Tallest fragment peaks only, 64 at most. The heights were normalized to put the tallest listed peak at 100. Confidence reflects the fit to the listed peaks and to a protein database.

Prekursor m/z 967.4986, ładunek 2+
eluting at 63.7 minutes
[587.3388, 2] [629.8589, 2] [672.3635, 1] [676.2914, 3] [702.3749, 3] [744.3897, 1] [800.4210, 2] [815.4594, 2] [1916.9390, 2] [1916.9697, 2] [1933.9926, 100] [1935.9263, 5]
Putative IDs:
- [Carbamidomethyl]-IFENDPFAKLDQVGVGK: 40%
- another sequence or form: 60%
Observed mass: 1932.983 Da
Ions assigned: 702.3749 is y(7), 815.4594 is y(8), 629.8589 is y(12)++, 744.3897 is y(14)++, 676.2914 is b(5), 1933.9926 is p

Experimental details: Proteolysis was carried out with trypsin.